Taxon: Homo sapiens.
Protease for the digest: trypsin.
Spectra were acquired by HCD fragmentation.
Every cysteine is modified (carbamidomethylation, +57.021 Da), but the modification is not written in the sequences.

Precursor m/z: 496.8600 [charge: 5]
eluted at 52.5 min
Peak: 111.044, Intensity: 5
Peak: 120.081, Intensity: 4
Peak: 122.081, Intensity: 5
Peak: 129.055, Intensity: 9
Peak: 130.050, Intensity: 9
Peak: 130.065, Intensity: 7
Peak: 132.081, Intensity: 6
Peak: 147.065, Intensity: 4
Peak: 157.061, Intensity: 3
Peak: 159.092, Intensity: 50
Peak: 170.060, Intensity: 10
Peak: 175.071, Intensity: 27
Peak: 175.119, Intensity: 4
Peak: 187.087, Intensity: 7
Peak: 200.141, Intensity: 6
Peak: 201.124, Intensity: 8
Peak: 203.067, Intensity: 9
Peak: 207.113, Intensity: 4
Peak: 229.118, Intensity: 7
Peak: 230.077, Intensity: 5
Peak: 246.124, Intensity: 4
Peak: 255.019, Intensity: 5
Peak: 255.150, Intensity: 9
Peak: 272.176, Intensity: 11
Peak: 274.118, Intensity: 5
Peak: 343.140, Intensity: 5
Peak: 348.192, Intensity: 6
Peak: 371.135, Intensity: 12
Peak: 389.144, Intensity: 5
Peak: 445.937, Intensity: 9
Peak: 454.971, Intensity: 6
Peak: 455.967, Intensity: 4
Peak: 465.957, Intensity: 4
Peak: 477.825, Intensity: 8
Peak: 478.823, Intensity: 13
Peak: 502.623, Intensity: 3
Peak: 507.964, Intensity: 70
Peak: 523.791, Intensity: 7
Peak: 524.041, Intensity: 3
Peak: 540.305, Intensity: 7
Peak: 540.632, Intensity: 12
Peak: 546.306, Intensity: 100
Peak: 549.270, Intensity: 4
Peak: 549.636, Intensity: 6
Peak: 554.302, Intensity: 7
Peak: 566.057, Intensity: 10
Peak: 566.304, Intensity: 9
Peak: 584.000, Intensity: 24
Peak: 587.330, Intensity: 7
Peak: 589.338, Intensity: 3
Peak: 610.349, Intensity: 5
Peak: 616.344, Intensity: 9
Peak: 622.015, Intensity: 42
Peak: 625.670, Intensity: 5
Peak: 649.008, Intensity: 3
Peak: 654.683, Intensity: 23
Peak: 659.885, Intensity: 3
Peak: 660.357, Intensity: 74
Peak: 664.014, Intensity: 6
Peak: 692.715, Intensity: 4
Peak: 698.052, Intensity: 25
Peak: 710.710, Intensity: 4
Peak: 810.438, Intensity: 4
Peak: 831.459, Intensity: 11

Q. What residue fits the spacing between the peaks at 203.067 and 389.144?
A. Observed 186.077, residue mass 186.079, matched to tryptophan (W).

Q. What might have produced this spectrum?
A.
- DSWLDNIDWVKIRERPPGQR, firm

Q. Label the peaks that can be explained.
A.
mz,ion
159.09,immonium W
175.07,a2+
175.12,y1+
201.12,internal LD-CO
203.07,b2+
229.12,internal LD
230.08,internal DN
246.12,internal SW-CO
274.12,internal SW
371.14,b3-H2O+
389.14,b3+
445.94,y11+++
507.96,y12+++
546.31,y13+++
554.30,y5+
584.00,y14+++
610.35,y10-NH3++
622.02,y15+++
659.89,y11-NH3++
660.36,y16+++
698.05,y17+++
810.44,y13-NH3++

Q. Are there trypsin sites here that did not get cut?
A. 2 in total, after K11 and R13.

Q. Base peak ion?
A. Assignment for m/z 546.306: y13+++, i.e. the last 13 residues (DWVKIRERPPGQR), charge 3+.

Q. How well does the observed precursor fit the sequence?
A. Calculation gives m/z 496.8617, hence an error of -3.4 ppm.